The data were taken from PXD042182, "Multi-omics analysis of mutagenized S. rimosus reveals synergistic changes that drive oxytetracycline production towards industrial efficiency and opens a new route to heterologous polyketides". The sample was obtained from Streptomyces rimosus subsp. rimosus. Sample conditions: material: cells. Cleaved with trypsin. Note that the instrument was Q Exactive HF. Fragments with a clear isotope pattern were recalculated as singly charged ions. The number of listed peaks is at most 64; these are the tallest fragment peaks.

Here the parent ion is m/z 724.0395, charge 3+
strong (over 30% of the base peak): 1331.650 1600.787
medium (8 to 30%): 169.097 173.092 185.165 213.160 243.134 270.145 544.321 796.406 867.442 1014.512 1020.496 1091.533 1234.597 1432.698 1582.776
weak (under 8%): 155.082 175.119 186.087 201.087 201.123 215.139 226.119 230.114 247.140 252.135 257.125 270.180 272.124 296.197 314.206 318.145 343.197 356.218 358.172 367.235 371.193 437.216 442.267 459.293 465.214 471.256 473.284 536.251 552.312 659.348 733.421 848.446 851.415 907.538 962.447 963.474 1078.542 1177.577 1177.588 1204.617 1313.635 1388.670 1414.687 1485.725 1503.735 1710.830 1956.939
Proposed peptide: LVTAGQPATPGYFAHDAALNR (0.99)
Mods: none
Calculated mass: 2169.0967 Da
Precursor mass error: -0.0 ppm
Bonds covered: 16 of 20
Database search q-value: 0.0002
From protein: Beta-lactamase hydrolase-like protein (blh, A0ABY3Z540)
Protein positions: 247-267
Organism: Streptomyces rimosus
Matched peaks: 155.082 -> internal-PG, 169.097 -> internal-PA, 173.092 -> internal-TA, 175.119 -> y1, 185.165 -> a2, 186.087 -> internal-GQ, 201.123 -> internal-VT, 213.160 -> b2, 226.119 -> internal-QP, 230.114 -> internal-TAG, 252.135 -> internal-PAT-H2O, 257.125 -> internal-AGQ, 270.145 -> internal-PAT, 296.197 -> b3-H2O, 314.206 -> b3, 318.145 -> internal-PGY, 358.172 -> internal-TAGQ, 367.235 -> b4-H2O, 371.193 -> internal-DAAL, 442.267 -> b5, 465.214 -> internal-PGYF, 473.284 -> y4, 536.251 -> internal-PGYFA, 544.321 -> y5, 552.312 -> b6-H2O, 659.348 -> y6, 796.406 -> y7, 867.442 -> y8, 1014.512 -> y9, 1020.496 -> y20-NH3++, 1177.577 -> y10, 1234.597 -> y11, 1313.635 -> y12-H2O, 1331.650 -> y12, 1414.687 -> y13-H2O, 1432.698 -> y13, 1485.725 -> y14-H2O, 1503.735 -> y14, 1582.776 -> y15-H2O, 1600.787 -> y15, 1710.830 -> y16-H2O